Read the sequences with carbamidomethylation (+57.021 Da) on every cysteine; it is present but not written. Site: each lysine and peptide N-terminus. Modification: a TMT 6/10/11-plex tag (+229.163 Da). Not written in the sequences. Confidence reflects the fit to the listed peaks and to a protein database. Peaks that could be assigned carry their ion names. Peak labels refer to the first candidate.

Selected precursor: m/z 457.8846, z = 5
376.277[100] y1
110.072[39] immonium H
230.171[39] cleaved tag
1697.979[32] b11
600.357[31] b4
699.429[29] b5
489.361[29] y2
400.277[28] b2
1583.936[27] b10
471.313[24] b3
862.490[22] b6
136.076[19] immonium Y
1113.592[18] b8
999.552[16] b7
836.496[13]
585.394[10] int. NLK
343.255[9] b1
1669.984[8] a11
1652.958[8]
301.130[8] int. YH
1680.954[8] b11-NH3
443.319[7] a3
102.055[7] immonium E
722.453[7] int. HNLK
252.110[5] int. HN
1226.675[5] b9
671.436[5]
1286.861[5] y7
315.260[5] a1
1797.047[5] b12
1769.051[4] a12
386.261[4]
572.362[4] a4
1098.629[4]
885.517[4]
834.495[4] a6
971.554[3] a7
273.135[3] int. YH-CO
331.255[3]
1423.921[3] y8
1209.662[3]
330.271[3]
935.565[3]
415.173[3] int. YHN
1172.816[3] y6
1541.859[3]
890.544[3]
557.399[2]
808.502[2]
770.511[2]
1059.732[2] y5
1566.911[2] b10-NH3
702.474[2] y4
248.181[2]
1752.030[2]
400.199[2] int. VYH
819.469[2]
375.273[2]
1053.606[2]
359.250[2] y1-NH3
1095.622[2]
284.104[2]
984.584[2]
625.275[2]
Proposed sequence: IGAEVYHNLKNVIK
ID confidence: 0.99
Next best: none found
Mods: only the fixed ones
Precursor mass error: -0.4 ppm
Matched intensity: 88%
Organism: Homo sapiens

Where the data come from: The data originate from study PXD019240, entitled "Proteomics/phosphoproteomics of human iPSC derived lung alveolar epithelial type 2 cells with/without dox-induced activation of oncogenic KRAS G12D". Sample from Homo sapiens. Sample details: strain: iPSC line with NKX2-1 GFP and SFTPC tdTomato reporters; material: iPSC-derived alveolar epithelial type 2 cells; genotype: doxycycline-inducible KRAS G12D in AAVS1; extract: whole proteome; tmt mix: doxycycline vs vehicle. Enzyme used for proteolysis: trypsin. Measurements were performed with Q Exactive HF-X as the instrument. Where isotope peaks gave a fragment's charge, it was converted to its singly charged m/z.